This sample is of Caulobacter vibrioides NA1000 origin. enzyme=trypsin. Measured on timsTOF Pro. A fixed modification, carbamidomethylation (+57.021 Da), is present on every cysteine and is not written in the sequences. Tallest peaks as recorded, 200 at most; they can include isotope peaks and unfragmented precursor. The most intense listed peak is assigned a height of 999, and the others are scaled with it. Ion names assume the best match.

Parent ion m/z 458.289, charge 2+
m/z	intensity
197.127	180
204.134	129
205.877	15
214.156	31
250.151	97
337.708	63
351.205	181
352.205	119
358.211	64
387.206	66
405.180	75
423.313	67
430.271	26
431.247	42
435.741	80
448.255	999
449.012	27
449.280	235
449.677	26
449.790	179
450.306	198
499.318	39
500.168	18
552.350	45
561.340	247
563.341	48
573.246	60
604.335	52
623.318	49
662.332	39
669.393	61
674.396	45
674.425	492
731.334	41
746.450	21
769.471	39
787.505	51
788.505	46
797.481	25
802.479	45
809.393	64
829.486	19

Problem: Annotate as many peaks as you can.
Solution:
204.13: y2
214.16: a2
351.21: y3
358.21: int. LPF
448.26: y4
449.28: p-H2O^2
450.31: b4-H2O
561.34: y5
674.43: y6
769.47: b7
787.51: y7
788.51: y7 iso1

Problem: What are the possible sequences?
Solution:
  QILLPFGK - 99%

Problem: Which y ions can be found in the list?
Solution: y2, y3, y4, y5, y6 and y7.

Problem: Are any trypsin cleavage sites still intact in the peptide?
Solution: No missed sites.

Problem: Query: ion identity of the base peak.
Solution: m/z 448.255 is assigned as y4, that is, the last 4 residues (PFGK), charge 1+.

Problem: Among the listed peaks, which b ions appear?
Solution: b7.